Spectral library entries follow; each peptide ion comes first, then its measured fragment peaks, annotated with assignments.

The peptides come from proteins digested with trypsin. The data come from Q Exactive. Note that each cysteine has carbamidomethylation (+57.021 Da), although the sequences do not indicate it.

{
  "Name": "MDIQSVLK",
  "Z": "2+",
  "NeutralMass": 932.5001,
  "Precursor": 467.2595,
  "ions": [[101.071, 14, "imm. Q"], [104.054, 100, "imm. M"], [120.081, 25], [126.055, 9], [129.103, 34, "y1-H2O"], [130.086, 25, "y1-NH3"], [131.118, 6], [136.076, 17], [147.113, 33, "y1"], [159.113, 7, "internal SV-CO"], [174.059, 23], [175.119, 6], [187.108, 11, "internal SV"], [198.088, 21, "internal QS-H2O"], [201.070, 31], [201.123, 24, "internal DI-CO"], [216.099, 11, "internal QS"], [219.080, 21, "a2"], [229.119, 11, "internal DI"], [242.151, 15, "internal IQ"], [242.187, 6, "y2-H2O"], [247.075, 32, "b2"], [260.198, 32, "y2"], [297.156, 14, "internal QSV-H2O"], [311.173, 11, "internal IQS-H2O"], [315.167, 18, "internal QSV"], [329.183, 10, "internal IQS"], [357.178, 13, "internal DIQ"], [359.266, 8, "y3"], [410.241, 9], [426.200, 28], [428.249, 7, "internal IQSV"], [444.212, 16, "internal DIQS"], [446.298, 27, "y4"], [525.267, 13], [556.347, 5, "y5-H2O"], [557.330, 17, "y5-NH3"], [574.359, 17, "y5"], [687.443, 22, "y6"], [802.465, 27, "y7"]]
}
Chance of being right: 99%

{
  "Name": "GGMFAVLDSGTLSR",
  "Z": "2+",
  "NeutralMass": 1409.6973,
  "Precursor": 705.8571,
  "ions": [[101.072, 6], [102.056, 5], [104.054, 74, "imm. M"], [110.072, 11], [112.046, 9], [120.081, 100, "imm. F"], [129.102, 17], [136.076, 17], [143.118, 11, "internal AV-CO"], [155.082, 11], [158.094, 6, "y1-NH3"], [169.097, 6], [171.113, 6, "internal AV"], [173.128, 7, "internal LS-CO"], [175.119, 29, "y1"], [183.113, 5, "internal LS-H2O"], [185.128, 5], [191.118, 26, "internal FA-CO"], [201.123, 7, "internal LS"], [219.113, 30, "internal FA"], [226.119, 11], [228.135, 6], [243.135, 5], [245.123, 6, "y2-NH3"], [246.090, 26, "b3"], [259.142, 6], [289.134, 6], [317.176, 24], [344.238, 6], [436.199, 8], [603.308, 9, "y6-NH3"], [609.303, 6], [620.337, 89, "y6"], [735.363, 65, "y7"], [824.459, 8], [848.445, 92, "y8"], [947.515, 53, "y9"], [948.505, 8], [1018.550, 44, "y10"], [1447.077, 9]]
}
Chance of being right: 99%